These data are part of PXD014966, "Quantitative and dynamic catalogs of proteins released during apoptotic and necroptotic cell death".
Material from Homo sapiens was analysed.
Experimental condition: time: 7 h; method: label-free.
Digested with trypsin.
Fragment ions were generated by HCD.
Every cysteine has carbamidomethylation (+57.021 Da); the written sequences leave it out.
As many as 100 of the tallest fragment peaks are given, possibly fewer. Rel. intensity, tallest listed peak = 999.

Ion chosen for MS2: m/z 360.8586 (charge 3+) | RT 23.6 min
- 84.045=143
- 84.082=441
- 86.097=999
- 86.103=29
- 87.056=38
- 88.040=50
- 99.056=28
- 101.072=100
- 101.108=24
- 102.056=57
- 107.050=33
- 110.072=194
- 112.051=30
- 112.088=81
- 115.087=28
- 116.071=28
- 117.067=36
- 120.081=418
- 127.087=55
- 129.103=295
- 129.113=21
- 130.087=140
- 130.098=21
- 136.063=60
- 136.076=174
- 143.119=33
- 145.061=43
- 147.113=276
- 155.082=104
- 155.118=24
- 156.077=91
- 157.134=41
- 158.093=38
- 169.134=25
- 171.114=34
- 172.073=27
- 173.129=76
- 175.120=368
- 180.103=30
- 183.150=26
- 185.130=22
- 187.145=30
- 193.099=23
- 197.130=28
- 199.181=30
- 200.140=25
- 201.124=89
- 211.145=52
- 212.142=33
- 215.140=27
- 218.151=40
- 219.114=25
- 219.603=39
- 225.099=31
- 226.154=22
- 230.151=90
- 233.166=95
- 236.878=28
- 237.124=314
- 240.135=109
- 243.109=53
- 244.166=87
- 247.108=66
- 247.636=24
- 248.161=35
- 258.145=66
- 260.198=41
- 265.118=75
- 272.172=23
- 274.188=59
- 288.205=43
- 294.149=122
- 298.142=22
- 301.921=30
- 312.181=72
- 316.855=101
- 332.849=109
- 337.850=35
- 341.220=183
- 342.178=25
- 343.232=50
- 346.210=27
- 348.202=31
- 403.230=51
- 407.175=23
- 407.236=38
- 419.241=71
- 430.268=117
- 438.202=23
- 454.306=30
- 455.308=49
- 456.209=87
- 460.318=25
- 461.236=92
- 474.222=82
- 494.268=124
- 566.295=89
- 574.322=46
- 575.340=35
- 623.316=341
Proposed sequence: KEESISLM[+15.9949]K [secure, 99%]
Modifications: oxidation on M8 | Molecular formula: C45H81N11O17S | Monoisotopic mass: 1079.5533 Da | Source protein: Structural maintenance of chromosomes protein 3 (SMC3, Q9UQE7) | Measured neutral mass: 1079.554 Da | Residues whose order the peaks leave open: K1-E2, E3-S4
Fragment matches:
86.097,imm(L/I)
84.082,imm(K-NH3)
129.103,y1-H2O
147.113,y1
84.045,imm(E-H2O)
130.087,y1-NH3
494.268,y4
294.149,y2
430.268,y4-CH4SO
240.135,b2-H2O
230.151,a2
456.209,b4-H2O
474.222,b4
258.145,b2
102.056,imm(E)
407.236,y3
101.108,a1
247.636,y4 2+